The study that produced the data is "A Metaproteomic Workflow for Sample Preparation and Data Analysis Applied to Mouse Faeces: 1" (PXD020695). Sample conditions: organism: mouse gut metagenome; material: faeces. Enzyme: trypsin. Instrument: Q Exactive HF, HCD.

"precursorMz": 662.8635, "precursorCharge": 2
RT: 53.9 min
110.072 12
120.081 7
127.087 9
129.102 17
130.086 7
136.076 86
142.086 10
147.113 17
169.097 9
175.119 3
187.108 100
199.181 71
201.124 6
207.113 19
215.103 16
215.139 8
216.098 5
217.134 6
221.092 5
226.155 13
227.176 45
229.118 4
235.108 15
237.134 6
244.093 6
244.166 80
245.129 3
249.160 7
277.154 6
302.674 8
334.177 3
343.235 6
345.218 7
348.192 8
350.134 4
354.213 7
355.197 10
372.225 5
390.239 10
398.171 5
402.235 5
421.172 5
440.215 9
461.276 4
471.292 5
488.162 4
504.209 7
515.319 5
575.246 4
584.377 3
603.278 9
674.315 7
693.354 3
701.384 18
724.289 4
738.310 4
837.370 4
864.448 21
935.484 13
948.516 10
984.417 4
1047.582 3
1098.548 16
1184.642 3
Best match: LLYAYGEATVPK [very high]
Mods: none | Chemical formula: C63H97N13O18 | Bonds covered: 8 of 11 | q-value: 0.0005 | Precursor neutral mass: 1323.712 Da
Ion assignments: 129.102 (y1-H2O) | 130.086 (y1-NH3) | 136.076 (Imm-Y) | 147.113 (y1) | 199.181 (a2) | 201.124 (internal TV) | 207.113 (internal YA-CO) | 221.092 (internal YG) | 226.155 (y2-H2O) | 227.176 (b2) | 235.108 (internal YA) | 244.166 (y2) | 249.160 (internal LY-CO) | 277.154 (internal LY) | 343.235 (y3) | 348.192 (internal LYA) | 350.134 (internal YGE) | 372.225 (b3-H2O) | 390.239 (b3) | 398.171 (internal YAY) | 421.172 (internal AYGE) | 461.276 (b4) | 515.319 (y5) | 701.384 (y7) | 864.448 (y8) | 935.484 (y9) | 1098.548 (y10)